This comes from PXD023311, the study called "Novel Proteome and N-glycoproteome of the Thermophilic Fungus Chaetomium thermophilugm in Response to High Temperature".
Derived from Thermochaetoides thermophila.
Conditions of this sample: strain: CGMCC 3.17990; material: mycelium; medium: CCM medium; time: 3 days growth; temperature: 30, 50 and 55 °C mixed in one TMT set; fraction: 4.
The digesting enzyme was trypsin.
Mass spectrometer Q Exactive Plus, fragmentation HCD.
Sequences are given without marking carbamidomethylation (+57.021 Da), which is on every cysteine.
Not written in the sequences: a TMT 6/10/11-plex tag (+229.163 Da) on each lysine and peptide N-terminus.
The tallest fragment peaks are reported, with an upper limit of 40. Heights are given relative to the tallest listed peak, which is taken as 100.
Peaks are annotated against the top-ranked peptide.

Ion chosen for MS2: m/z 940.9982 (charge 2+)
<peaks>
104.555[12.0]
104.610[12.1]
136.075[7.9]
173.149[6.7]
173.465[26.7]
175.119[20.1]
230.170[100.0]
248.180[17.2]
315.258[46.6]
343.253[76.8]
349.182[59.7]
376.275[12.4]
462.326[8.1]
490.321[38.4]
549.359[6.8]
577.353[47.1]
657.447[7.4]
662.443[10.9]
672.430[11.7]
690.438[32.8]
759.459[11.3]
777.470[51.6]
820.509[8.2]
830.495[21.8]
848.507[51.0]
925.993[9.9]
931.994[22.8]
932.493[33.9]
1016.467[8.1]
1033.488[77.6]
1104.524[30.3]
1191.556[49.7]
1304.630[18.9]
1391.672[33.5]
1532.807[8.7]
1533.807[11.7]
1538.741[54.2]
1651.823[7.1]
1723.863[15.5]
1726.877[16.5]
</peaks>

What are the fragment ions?
y1 +R at 175.119, y3 +SS at 349.182, y10 at 1033.488, y11 +A at 1104.524, y12 +S at 1191.556, y13 +L at 1304.630, y14 +S at 1391.672, y15 +F at 1538.741, b1 +I at 343.253, b2 +F at 490.321, b3 +S at 577.353, b4 +L at 690.438, b5 +S at 777.470, b6 +A at 848.507, b13 at 1532.807, y10-NH3 at 1016.467, b4-H2O at 672.430, b5-H2O at 759.459, b6-H2O at 830.495, a1 at 315.258, a2 at 462.326, a3 at 549.359, a4 at 662.443, a6 at 820.509, precursor-H2O 2+ at 931.994, whole tag at 230.170, precursor-H2O 2+ 13C at 932.493, b13 13C at 1533.807

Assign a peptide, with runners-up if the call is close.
{"IFSLSAPSSLANDSSR": "99%"}